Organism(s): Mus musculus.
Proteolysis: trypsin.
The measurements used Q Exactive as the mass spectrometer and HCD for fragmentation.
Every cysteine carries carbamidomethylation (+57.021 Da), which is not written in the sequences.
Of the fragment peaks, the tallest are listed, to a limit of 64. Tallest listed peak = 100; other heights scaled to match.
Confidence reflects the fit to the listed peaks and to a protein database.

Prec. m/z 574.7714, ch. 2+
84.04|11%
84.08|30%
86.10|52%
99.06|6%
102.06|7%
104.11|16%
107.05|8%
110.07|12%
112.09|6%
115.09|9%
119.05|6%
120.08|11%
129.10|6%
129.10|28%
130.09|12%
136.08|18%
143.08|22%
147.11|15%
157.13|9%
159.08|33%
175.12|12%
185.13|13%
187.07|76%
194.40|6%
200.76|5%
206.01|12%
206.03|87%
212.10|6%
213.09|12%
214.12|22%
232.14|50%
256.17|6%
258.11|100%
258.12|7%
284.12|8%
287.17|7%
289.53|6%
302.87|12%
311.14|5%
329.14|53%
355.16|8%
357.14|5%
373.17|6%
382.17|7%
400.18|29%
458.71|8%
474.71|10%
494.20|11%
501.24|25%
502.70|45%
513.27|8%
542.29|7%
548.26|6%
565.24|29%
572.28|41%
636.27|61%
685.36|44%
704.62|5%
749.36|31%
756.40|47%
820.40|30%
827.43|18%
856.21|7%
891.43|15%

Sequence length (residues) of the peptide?
Length: 12 residues.

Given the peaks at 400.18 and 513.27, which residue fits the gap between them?
The two peaks differ by 113.09; this matches leucine or isoleucine (L/I), residue mass 113.08.

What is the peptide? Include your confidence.
* DAAAALAAM(ox)N(deam)GR (confidence 0.99)

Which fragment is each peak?
86.10 is Imm-L/I; 112.09 is Imm-R-NH3; 115.09 is AA-CO internal; 143.08 is AA internal; 157.13 is AL-CO internal; 159.08 is a2; 175.12 is y1; 185.13 is AL internal; 187.07 is b2; 214.12 is AAA internal; 232.14 is y2; 256.17 is AAL internal; 258.11 is b3; 311.14 is b4-H2O; 329.14 is b4; 382.17 is b5-H2O; 400.18 is b5; 494.20 is y4; 501.24 is y5-CH4SO; 513.27 is b6; 565.24 is y5; 572.28 is y6-CH4SO; 636.27 is y6; 685.36 is y7-CH4SO; 749.36 is y7; 756.40 is y8-CH4SO; 820.40 is y8; 827.43 is y9-CH4SO; 891.43 is y9

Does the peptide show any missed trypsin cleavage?
No missed sites.

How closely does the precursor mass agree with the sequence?
-0.8 ppm, based on a calculated m/z of 574.7719.

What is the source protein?
Nucleolysin TIAR (Tial1, P70318), residues 77 to 88.